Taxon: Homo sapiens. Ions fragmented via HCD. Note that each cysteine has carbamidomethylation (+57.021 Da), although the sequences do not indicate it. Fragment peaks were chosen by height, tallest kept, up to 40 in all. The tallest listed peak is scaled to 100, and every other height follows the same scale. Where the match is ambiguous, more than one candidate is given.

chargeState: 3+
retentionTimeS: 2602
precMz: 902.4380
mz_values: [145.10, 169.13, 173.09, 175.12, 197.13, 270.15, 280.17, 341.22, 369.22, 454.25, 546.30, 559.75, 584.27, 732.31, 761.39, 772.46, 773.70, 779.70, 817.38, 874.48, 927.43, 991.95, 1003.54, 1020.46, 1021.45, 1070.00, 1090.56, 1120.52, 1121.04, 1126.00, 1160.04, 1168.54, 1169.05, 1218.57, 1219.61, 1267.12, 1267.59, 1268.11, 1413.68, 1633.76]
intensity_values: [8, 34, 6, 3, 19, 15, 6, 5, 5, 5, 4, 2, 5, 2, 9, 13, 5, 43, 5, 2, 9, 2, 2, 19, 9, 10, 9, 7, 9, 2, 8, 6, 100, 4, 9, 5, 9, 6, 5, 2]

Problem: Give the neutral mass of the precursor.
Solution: 2704.292 Da, which is the difference m/z − 1.00728 multiplied by 3.

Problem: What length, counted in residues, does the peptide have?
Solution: 27 residues.

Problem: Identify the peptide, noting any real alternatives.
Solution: TAPVPTVGEGYGYGHESELSQASAAAR
Estimated confidence: secure

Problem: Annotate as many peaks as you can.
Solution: 145.10 a2, 169.13 int PV-CO, 173.09 b2, 175.12 y1, 197.13 int PV, 270.15 b3, 341.22 a4, 369.22 b4, 546.30 y6, 761.39 y8, 817.38 y16++, 874.48 y9, 927.43 y18++, 991.95 y19++, 1020.46 y20++, 1070.00 y21++, 1090.56 y11, 1120.52 y22++, 1160.04 y23-H2O++, 1169.05 y23++, 1218.57 y24++, 1219.61 y12, 1267.12 y25++, 1413.68 y14, 1633.76 y16

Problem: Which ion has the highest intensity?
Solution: For m/z 1169.05, the assignment is y23++: the last 23 residues (PTVGEGYGYGHESELSQASAAAR), charge 2+.